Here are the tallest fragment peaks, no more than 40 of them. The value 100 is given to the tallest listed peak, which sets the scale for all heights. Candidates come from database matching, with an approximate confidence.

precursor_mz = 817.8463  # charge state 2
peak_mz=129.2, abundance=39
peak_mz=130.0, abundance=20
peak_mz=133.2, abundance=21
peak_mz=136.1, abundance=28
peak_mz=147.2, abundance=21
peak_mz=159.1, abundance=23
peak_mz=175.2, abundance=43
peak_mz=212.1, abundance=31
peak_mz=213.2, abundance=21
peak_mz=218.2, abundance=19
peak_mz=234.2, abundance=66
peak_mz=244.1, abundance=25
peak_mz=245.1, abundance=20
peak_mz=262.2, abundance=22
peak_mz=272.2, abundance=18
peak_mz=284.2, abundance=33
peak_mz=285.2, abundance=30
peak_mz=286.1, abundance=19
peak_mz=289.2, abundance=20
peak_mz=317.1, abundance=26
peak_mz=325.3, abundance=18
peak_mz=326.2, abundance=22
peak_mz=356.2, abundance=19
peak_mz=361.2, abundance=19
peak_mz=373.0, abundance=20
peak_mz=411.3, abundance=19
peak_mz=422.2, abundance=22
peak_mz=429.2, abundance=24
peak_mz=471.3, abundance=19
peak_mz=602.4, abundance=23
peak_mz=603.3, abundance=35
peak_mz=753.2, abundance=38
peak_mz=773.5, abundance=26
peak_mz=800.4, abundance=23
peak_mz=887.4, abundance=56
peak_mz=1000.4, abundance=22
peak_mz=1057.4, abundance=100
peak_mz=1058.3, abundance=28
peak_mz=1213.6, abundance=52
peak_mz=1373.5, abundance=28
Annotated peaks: [(1057.4, "y9"), (234.2, "a2"), (887.4, "y7"), (1213.6, "y11"), (175.2, "y1"), (1373.5, "y12"), (136.1, "imm(Y)"), (1058.3, "y9 13C"), (244.1, "b2-H2O"), (1000.4, "y8"), (422.2, "b3"), (262.2, "b2"), (289.2, "y2"), (272.2, "y2-NH3")]
Peptide call: NFC[+57.0215]GVGIC[+57.0215]YGSMNR (near certain, 99%)
Theoretical neutral mass: 1633.6800 Da
Error: -1.2 ppm
Share of listed intensity explained: 46%
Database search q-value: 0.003
Measured neutral mass: 1633.678 Da
Peptide ends: one end was not made by the enzyme

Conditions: The sample under study is from Homo sapiens. Recorded for this sample: run type: fraction series; strain: HCCLM3; material: cultured cells; health: hepatocellular carcinoma; medium: DMEM with 10% fetal bovine serum; extract: whole-cell lysate tryptic peptides, high-pH reversed-phase fractionated; fraction: 5. Digestion enzyme: trypsin. Acquired on Q Exactive HF with HCD. Low-resolution MS/MS; allow 0.5 m/z on fragment masses.